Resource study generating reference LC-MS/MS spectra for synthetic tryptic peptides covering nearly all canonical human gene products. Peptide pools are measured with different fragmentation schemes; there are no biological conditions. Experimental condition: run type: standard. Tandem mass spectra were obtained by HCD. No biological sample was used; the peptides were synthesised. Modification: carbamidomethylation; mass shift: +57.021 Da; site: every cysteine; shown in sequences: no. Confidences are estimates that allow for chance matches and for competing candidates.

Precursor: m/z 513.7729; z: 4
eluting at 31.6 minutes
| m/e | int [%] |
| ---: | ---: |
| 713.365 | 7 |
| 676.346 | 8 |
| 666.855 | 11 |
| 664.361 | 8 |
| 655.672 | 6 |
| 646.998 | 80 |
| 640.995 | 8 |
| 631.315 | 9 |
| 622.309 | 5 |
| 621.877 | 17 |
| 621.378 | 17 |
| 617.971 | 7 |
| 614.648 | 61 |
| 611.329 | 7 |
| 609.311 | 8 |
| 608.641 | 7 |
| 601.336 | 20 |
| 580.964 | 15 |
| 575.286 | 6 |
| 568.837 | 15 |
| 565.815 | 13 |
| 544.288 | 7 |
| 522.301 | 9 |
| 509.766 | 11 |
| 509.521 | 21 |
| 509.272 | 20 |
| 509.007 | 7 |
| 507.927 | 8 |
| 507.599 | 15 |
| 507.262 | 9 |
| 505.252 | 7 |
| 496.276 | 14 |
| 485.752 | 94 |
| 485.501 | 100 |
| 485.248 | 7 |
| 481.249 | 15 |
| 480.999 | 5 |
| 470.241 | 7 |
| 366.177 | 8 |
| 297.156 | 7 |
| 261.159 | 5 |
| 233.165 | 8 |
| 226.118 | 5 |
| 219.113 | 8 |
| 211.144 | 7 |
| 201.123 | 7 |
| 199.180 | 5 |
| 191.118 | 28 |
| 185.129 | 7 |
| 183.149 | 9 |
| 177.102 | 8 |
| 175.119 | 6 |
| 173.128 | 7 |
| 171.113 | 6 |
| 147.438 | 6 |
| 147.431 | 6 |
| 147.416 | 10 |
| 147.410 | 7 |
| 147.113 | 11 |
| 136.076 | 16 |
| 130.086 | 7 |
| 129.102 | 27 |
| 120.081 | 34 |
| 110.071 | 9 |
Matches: {"LPTGVDHMASPLVQTSRSR": "very likely, 90%"}
PTMs: none
Calculated monoisotopic mass: 2051.0582 Da
Precursor mass error: +2.1 ppm
Matched intensity: 50%
Bond coverage: 8 of 18
Peak identities: y(1) 175.119, y(9)++ 522.301, y(10)++ 565.815, y(11)++ 601.336, y(12)++ 666.855, y(16)+++ 580.964, y(17)+++ 614.648, y(18)+++ 646.998, y(18)++++ 485.501, b(2) 211.144, a(2) 183.149, prec-H2O++++ 509.272, imm. H 110.071, y(18)++++ M+1 485.752, prec-H2O++++ M+1 509.521